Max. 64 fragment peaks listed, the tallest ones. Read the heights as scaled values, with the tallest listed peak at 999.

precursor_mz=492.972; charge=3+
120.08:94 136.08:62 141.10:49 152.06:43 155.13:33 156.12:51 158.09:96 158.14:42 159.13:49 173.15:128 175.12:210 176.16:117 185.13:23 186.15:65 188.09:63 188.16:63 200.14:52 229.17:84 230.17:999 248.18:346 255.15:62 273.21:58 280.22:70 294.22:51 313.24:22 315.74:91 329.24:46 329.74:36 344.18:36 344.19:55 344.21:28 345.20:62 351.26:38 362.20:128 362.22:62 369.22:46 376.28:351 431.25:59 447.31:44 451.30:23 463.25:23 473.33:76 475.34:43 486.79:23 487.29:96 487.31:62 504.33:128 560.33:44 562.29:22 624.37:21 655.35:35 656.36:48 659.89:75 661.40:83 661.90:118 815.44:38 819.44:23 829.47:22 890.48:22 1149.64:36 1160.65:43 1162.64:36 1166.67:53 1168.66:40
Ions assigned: y1 = 376.28; y2 = 504.33; y5 = 819.44; y6 = 890.48; b1²⁺ = 294.22; b2²⁺ = 329.74; b5²⁺ = 487.29; y2-NH3 = 487.31; tag ion = 230.17
Assignment: (tmt)-K(tmt)AAEDQK(tmt), 90%
Mods: a TMT 6/10/11-plex tag on the N-terminus, a TMT 6/10/11-plex tag on K1 and a TMT 6/10/11-plex tag on K7
Calculated monoisotopic mass: 1475.8916 Da
Backbone bonds with an ion: 4 of 6
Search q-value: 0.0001
Protein: Nucleolar transcription factor 1 (Ubtf, P25976)
Protein positions: 533-539
Species: Mus musculus
Precursor neutral mass: 1475.894 Da

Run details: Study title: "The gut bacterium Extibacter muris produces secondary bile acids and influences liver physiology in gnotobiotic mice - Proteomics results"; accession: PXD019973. The origin of the sample is Mus musculus. Conditions of this sample: material: liver. Digestion: trypsin. The instrument was Q Exactive HF.